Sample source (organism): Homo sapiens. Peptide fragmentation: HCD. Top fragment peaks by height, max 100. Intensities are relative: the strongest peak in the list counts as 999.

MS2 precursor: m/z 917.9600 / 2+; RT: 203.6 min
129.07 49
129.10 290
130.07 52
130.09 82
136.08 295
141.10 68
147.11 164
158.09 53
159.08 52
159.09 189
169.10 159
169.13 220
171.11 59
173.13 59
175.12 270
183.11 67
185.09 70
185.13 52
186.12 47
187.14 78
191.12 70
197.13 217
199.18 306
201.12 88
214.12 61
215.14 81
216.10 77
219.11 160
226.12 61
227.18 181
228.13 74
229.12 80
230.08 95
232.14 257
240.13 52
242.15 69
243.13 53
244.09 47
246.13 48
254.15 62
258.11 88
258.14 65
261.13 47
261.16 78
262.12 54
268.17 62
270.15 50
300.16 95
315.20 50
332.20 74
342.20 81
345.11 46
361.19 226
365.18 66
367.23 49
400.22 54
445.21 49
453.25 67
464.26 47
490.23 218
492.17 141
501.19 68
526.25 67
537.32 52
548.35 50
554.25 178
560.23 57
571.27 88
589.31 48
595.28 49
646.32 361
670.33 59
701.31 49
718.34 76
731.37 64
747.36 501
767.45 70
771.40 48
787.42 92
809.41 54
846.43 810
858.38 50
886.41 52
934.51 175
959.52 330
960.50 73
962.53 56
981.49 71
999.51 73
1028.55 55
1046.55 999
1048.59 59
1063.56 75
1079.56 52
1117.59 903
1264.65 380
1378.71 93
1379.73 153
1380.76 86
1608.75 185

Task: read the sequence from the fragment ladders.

For precursor m/z 917.9600 and charge 2+: neutral mass 1833.905 Da.

y ladder (C-terminus first), start = water + proton (19.018):
y1 175.12: +156.10 = R
y2 232.14: +57.02 = G
y3 361.19: +129.05 = a gap consistent with E
y4 490.23: +129.04 = E
y 646.32: +156.09 = tentatively R, or G + V, order unknown
y 747.36: +101.04 = T
y 846.43: +99.07 = V
y 959.52: +113.09 = L/I
y 1046.55: +87.03 = S
y 1117.59: +71.04 = A
y 1264.65: +147.06 = F
y 1608.75: +344.10 = an open gap
Remaining mass between the last y ion and MH+: 226.16 = a gap consistent with L/I + L/I

Stepping through the b ions from the N-terminus, beginning from a proton (1.007):
b2 227.18: +226.17 = a gap consistent with L/I + L/I
b3 342.20: +115.02 = D
b5 571.27: +229.07 = tentatively D + N, order unknown
b6 718.34: +147.07 = F

What the steps support is <226.17>D<229.07>FASLVT<156.09>E<129.05>GR; they leave the rest open. Any L could be I.

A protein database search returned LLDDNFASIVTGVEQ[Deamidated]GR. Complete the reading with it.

226.17 Da is LL, whose residues add up to 226.168.
229.07 Da is DN, whose residues add up to 229.070.
156.09 Da is GV, whose residues add up to 156.090.
129.05 Da is Q[Deamidated], whose residues add up to 129.043.
The whole peptide comes to 1833.911 Da, against 1833.905 measured.

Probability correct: 99%
Explained peaks: y1-NH3+ at 158.09, int(AS) at 159.08, int(SI-CO) at 173.13, y1+ at 175.12, int(SI-H2O) at 183.11, int(FA-CO) at 191.12, a2+ at 199.18, int(SI) at 201.12, int(FA) at 219.11, b2+ at 227.18, int(LD) at 229.12, int(DN) at 230.08, y2+ at 232.14, int(VTG-H2O) at 240.13, int(VTG) at 258.14, int(NF) at 262.12, b3+ at 342.20, int(DDN) at 345.11, y3+ at 361.19, y4+ at 490.23, b5-NH3+ at 554.25, b5+ at 571.27, y6+ at 646.32, b6-NH3+ at 701.31, b6+ at 718.34, y7+ at 747.36, y8+ at 846.43, y9+ at 959.52, y10+ at 1046.55, y11+ at 1117.59, y12+ at 1264.65, y15+ at 1608.75